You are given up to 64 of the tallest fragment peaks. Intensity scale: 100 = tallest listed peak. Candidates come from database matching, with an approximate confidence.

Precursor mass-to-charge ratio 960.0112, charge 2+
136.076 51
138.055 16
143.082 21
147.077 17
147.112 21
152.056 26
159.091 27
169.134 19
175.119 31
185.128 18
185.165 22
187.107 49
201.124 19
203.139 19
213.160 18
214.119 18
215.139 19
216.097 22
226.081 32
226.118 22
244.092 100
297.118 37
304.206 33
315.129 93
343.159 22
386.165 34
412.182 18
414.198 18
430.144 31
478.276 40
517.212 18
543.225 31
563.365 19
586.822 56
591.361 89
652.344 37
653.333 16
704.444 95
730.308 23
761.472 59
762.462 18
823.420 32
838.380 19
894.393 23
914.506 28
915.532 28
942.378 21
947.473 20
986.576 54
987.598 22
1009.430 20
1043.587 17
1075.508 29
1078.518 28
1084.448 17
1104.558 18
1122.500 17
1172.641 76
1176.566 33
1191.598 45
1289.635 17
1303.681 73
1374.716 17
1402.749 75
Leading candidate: VLGAHILGPGAGEMVNEAAL [99%]
PTMs: none
Monoisotopic mass: 1917.9982 Da
Error: +5.0 ppm
Intensity explained: 52%
Backbone bonds with an ion: 12 of 19
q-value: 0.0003
Observed mass: 1918.008 Da
Stretches of unproven order: V1-L2, G3-H5, P9-G10, G12-E13, N16-E17, A19-L20
Identified fragments: y2 at 203.139, b2 at 213.160, b5 at 478.276, b6 at 591.361, b7 at 704.444, b8 at 761.472, b10 at 915.532, b11 at 986.576, b13 at 1172.641, b13++ at 586.822, b14 at 1303.681, b14++ at 652.344, b15 at 1402.749, b17++ at 823.420, y2-H2O at 185.128, a2 at 185.165, a6 at 563.365, internal PGA at 226.118, internal NEA-H2O at 297.118, internal NEA at 315.129, internal VNE at 343.159, internal NEAA at 386.165, internal PGAGE at 412.182, internal VNEA at 414.198, internal PGAGEM at 543.225

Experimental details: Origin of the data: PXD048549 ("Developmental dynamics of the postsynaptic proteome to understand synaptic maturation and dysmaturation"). The study's record names Callithrix jacchus and Mus musculus. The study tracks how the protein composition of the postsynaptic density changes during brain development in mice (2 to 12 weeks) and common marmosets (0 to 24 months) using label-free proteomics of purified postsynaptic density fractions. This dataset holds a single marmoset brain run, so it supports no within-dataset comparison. Experimental condition: health: normal; time: adult; extract: postsynaptic density fraction. The protease used was trypsin. Acquisition details: instrument Q Exactive HF-X, fragmentation HCD.